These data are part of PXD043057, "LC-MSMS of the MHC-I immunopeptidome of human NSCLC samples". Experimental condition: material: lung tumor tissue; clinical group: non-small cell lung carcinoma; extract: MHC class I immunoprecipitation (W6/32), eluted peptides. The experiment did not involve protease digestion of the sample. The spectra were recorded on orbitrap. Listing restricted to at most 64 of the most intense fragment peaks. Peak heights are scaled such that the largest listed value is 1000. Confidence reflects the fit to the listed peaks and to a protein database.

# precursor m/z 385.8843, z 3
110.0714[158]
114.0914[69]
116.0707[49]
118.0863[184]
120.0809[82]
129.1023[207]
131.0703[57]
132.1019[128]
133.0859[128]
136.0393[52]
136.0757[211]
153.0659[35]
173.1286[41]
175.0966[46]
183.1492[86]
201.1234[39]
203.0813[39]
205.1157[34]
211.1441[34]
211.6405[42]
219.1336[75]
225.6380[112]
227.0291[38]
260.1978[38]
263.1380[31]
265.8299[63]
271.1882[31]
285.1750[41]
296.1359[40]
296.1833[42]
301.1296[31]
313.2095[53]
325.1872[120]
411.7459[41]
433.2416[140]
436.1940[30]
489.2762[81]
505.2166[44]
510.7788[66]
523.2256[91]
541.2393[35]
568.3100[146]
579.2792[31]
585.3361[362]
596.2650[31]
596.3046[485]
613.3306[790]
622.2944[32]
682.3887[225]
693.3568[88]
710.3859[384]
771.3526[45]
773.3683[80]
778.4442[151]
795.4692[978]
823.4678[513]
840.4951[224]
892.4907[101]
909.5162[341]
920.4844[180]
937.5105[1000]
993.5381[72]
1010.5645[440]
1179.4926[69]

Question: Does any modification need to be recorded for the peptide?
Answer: No, there is none to report.

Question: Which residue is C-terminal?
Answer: Valine, V.

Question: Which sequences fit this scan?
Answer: RRHYPLNTV
How sure: 0.99

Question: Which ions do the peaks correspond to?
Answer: 110.0714 (immonium H) | 118.0863 (y1) | 136.0757 (immonium Y) | 183.1492 (internal-PL-CO) | 201.1234 (y2-H2O) | 211.1441 (internal-PL) | 219.1336 (y2) | 225.6380 (b3^2+) | 296.1833 (b2-NH3) | 301.1296 (internal-HY) | 313.2095 (b2) | 325.1872 (internal-PLN) | 433.2416 (b3-NH3) | 510.7788 (b8-H2O^2+) | 585.3361 (a4) | 596.3046 (b4-NH3) | 613.3306 (b4) | 682.3887 (a5) | 693.3568 (b5-NH3) | 710.3859 (b5) | 795.4692 (a6) | 823.4678 (b6) | 909.5162 (a7) | 920.4844 (b7-NH3) | 937.5105 (b7)

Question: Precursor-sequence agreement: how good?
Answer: Since the calculated m/z is 385.8842, the error works out to +0.2 ppm.

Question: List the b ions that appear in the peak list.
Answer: b2, b3, b4, b5, b6 and b7.

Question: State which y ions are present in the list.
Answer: y1 and y2.

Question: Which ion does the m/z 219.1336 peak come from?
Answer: The peak at m/z 219.1336 comes from y2, that is, the last 2 residues (TV), charge 1+.